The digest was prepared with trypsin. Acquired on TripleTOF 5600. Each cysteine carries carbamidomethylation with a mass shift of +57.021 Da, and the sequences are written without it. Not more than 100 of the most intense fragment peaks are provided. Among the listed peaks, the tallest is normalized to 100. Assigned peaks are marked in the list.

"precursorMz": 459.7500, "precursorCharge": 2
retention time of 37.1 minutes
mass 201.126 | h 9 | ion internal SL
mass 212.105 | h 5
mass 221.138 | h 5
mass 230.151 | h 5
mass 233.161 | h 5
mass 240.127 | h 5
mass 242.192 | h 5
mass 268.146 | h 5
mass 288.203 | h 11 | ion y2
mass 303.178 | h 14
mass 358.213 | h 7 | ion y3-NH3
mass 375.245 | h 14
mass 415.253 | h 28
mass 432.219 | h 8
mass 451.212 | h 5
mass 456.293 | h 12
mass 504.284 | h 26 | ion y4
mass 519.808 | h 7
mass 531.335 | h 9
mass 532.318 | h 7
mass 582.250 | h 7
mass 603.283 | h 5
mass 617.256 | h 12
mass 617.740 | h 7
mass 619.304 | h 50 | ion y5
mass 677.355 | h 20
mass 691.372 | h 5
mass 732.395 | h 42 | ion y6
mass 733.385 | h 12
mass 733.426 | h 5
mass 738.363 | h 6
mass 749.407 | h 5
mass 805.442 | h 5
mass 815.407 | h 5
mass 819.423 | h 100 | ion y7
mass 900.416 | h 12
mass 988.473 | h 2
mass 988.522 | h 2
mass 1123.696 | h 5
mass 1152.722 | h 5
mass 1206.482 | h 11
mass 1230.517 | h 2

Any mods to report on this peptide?
No.

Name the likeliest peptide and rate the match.
VSLDESIR
Est. probability: 99%
Lower-ranked matches: n/a

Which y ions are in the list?
y2, y4, y5, y6 and y7.

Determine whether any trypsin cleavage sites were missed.
No.

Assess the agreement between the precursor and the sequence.
With a calculated m/z of 459.7482, the error comes to +4.0 ppm.

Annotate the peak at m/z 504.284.
Peak m/z 504.284 -> y4: the last 4 residues (ESIR), charge 1+.